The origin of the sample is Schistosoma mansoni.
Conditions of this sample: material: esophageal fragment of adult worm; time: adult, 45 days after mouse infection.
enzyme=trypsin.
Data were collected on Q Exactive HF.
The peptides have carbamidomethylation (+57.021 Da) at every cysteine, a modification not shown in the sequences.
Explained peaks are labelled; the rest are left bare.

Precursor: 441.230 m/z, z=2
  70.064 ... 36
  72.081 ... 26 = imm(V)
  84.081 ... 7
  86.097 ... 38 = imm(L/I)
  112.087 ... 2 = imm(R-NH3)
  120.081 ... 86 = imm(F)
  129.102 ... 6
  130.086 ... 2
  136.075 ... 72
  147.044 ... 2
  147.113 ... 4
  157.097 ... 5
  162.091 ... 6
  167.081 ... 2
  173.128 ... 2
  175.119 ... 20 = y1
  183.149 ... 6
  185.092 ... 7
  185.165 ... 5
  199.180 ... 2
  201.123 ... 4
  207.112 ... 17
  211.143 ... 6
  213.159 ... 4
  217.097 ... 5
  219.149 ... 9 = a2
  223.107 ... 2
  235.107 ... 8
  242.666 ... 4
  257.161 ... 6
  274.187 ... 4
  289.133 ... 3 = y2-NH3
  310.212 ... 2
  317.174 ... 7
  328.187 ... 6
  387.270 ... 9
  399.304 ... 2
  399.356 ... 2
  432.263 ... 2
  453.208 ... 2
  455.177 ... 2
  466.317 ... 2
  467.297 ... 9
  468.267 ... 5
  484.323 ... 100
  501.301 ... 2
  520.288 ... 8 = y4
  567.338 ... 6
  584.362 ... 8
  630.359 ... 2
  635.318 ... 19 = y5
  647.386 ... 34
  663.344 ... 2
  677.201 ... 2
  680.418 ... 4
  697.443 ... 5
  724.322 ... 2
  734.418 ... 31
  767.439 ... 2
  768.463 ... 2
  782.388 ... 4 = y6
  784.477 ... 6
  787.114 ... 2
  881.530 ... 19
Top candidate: VFDTIMR
How sure: secure, 98%
Other possibilities: n/a
Modified residues: none; Chemical formula: C39H64N10O11S; Calculated mass: 880.4477 Da; Bonds covered: 4 of 6; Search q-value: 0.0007; From protein: Tr-type G domain-containing protein (A0A5K4F8X9); Species: Schistosoma mansoni; Observed mass: 880.445 Da; Order not shown by the fragments: T4-M6
Likely also present: FSYPIVR/2 at m/z 441.25, with b2 235.107, y2 274.187, y3 387.270, y4 484.323, y5 647.386, y6 734.418